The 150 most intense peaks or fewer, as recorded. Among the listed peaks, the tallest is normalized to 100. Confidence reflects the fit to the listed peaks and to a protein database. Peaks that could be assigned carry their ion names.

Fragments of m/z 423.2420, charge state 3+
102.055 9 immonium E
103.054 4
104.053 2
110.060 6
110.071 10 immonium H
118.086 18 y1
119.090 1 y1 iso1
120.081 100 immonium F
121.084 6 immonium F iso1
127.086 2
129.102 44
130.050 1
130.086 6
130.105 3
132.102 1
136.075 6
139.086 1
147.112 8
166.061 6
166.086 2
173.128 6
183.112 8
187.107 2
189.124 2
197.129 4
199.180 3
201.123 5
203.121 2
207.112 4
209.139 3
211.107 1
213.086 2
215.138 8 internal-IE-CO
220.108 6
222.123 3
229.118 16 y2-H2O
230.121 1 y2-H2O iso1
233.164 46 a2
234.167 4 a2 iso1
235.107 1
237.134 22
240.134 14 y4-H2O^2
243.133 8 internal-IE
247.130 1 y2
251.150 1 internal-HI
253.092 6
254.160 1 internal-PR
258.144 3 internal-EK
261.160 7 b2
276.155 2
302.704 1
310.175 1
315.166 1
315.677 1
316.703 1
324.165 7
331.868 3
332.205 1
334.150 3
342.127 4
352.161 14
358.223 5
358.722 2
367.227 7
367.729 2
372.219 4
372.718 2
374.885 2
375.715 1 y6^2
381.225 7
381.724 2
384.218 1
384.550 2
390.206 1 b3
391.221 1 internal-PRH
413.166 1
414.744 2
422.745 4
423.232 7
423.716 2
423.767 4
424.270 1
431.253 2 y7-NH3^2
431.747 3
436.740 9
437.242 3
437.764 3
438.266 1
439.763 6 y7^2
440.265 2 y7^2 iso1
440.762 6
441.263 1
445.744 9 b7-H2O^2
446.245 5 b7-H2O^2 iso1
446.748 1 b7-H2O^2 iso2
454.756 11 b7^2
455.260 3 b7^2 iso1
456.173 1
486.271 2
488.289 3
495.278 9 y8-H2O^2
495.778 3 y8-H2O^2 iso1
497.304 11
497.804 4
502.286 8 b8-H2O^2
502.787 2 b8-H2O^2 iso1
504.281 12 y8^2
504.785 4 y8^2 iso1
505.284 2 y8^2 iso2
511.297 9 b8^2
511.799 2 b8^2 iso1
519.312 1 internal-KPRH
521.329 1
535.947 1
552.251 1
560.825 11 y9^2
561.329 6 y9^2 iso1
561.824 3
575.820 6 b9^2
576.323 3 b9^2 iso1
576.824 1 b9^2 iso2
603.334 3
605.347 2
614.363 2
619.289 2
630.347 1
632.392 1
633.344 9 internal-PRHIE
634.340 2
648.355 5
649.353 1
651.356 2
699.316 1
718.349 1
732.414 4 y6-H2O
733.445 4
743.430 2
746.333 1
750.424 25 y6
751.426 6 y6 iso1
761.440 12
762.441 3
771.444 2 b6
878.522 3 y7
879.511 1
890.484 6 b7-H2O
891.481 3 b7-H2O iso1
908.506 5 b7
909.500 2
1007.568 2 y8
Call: FIEKPRHIEV
Certainty: 99%
Next best: n/a
Modified residues: none | Formula: C59H94N16O15 | Explained intensity: 54% | Source protein: Pyruvate carboxylase, mitochondrial (PC, P11498) | Organism: Homo sapiens | Neutral mass: 1266.704 Da | Stretches of unproven order: P5-R6

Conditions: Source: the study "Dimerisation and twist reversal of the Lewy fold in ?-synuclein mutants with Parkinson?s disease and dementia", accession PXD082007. The biological material was derived from Homo sapiens. Experimental condition: material: brain; extract: sarkosyl-insoluble fraction; method: label-free LC-MS/MS, Q Exactive Plus. The digesting enzyme was trypsin. These are HCD spectra.